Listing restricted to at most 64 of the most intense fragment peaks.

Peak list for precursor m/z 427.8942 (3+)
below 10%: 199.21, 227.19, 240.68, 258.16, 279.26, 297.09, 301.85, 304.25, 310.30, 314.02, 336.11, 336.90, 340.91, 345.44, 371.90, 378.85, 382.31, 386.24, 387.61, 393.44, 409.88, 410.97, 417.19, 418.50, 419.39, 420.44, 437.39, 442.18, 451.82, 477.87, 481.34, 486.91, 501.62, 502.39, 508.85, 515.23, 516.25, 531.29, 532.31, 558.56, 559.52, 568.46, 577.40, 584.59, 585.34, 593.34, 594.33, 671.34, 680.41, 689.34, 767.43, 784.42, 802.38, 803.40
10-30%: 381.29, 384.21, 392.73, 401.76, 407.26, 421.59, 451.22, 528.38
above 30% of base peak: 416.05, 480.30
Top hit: KDAAESSLVAYK
Match confidence: almost certain, 99%
Mods: none
Chemical formula: C56H92N14O20
Error: -0.4 ppm
Matched intensity: 40%
Bond coverage: 7 of 11
Residues the ladder does not order: K1-A4, Y11-K12
Peak labels:
- 480.30: y4
- 392.73: b8-H2O++
- 381.29: y3
- 401.76: b8++
- 384.21: y7++
- 451.22: b9++
- 486.91: b10++
- 481.34: y4 M+1
- 593.34: y5
- 515.23: b5
- 689.34: b7
- 310.30: y2
- 802.38: b8
- 340.91: y6++
- 680.41: y6
- 671.34: b7-H2O
- 767.43: y7
- 386.24: b4
- 784.42: b8-H2O
- 594.33: y5 M+1
- 301.85: b6++
- 516.25: b5 M+1
- 382.31: y3 M+1
- 803.40: b8 M+1

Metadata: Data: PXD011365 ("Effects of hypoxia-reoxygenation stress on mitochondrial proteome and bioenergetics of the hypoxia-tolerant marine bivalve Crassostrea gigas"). Derived from Magallana gigas. Sample conditions: material: gill mitochondria; extract: phosphoprotein-enriched mitochondrial proteins. The peptides come from proteins digested with trypsin. Fragment tolerance: 0.5 m/z.